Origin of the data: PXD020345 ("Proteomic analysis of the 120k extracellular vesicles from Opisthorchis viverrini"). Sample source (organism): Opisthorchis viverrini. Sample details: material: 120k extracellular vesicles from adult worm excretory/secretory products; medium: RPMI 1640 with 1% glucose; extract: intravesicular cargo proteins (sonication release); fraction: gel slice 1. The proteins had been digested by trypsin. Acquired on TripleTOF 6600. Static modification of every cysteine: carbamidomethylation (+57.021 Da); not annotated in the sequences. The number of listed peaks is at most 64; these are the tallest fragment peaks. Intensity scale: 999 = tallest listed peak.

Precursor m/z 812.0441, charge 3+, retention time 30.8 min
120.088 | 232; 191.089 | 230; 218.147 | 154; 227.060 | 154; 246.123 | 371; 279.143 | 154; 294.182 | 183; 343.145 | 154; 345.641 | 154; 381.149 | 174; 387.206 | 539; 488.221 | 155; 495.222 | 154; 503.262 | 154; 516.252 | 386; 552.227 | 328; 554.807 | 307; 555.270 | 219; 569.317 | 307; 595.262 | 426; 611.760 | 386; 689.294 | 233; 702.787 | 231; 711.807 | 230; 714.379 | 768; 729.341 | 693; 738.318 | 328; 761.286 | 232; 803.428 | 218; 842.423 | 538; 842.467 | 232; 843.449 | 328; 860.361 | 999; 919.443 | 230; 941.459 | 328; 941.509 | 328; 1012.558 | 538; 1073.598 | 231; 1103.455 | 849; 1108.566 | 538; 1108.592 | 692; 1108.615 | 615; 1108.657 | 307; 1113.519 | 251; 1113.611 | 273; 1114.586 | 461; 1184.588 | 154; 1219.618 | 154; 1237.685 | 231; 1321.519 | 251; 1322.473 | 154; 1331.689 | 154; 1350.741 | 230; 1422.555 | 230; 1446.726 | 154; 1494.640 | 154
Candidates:
1. RGDSNCAVQDFATAVICDVHAK 0.99
Elemental formula: C100H160N32O35S2
Theoretical neutral mass: 2433.1165 Da
Precursor error: -2.5 ppm
Explained intensity: 42%
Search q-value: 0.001
Residues whose order the peaks leave open: R1-C6, D18-H20, A21-K22
Annotated peaks: 218.147 -> y2+; 345.641 -> b6++; 381.149 -> b7++; 488.221 -> VICD internal; 552.227 -> b10++; 569.317 -> y5+; 702.787 -> b13-H2O++; 711.807 -> b13++; 729.341 -> y6+; 738.318 -> b14-H2O++; 761.286 -> b7+; 842.423 -> y7+; 860.361 -> b8+; 941.509 -> y8+; 1012.558 -> y9+; 1103.455 -> b10+; 1113.611 -> y10+; 1184.588 -> y11+; 1321.519 -> b12+; 1331.689 -> y12+; 1422.555 -> b13+; 1446.726 -> y13+